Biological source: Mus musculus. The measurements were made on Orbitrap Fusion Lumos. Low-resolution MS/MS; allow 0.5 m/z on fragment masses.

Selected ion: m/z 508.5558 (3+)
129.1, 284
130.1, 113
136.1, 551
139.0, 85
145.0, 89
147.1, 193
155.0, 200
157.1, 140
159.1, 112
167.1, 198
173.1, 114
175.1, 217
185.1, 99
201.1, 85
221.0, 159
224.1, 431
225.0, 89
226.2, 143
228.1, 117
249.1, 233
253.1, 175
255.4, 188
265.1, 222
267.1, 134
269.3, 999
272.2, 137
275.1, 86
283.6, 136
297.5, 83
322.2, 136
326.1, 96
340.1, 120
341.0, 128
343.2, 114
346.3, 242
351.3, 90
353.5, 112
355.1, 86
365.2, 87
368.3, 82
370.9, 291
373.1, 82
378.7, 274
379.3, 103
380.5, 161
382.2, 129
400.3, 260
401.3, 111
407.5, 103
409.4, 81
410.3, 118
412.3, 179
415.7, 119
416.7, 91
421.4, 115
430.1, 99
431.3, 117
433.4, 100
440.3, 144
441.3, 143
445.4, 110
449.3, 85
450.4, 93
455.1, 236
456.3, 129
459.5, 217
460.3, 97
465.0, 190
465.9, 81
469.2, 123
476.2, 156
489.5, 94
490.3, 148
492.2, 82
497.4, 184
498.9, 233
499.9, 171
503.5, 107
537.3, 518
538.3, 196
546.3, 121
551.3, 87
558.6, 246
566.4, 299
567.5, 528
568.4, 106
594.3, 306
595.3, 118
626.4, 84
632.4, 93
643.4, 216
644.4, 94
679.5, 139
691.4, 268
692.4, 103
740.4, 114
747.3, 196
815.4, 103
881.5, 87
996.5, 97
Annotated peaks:
- 147.1: y1 +K
- 400.3: y3 +PR
- 497.4: y4 +P
- 490.3: y8²⁺
- 430.1: b3 +YEH
- 747.3: b6 +DSD
- 566.4: y5-H3PO4
- 567.5: y10-H3PO4²⁺
- 265.1: a2
- 476.2: precursor-H3PO4³⁺
- 136.1: imm. Y
Peptide matches:
1. YEHDSDLS[+79.9663]PPRK	very high
Calculated mass: 1522.6453 Da
Protein's organism: Mus musculus
Neutral mass: 1522.646 Da